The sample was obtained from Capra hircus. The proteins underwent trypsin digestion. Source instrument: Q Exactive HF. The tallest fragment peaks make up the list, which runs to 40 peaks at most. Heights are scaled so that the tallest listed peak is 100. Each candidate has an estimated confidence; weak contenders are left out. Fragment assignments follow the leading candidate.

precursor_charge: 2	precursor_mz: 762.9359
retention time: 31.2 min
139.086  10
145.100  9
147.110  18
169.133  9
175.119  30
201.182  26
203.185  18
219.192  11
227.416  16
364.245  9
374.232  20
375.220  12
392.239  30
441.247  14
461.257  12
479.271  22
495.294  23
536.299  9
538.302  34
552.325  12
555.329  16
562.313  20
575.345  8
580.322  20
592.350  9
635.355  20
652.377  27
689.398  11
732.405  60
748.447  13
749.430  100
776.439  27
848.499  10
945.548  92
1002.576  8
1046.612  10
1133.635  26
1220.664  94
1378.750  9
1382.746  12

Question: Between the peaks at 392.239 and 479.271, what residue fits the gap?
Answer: For a gap of 87.032, the match is serine (S), with residue mass 87.032.

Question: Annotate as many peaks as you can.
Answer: 175.119 y1; 555.329 y5; 652.377 y6; 749.430 y7; 375.220 y7 2+; 848.499 y8; 945.548 y9; 1046.612 y10; 1133.635 y11; 392.239 b1; 479.271 b2; 580.322 b3; 776.439 b5; 441.247 y4-NH3; 538.302 y5-NH3; 635.355 y6-NH3; 732.405 y7-NH3; 461.257 b2-H2O; 562.313 b3-H2O; 364.245 a1; 552.325 a3; 748.447 a5

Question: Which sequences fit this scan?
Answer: [+304.2054]-SSTPVPPPPSVR 99%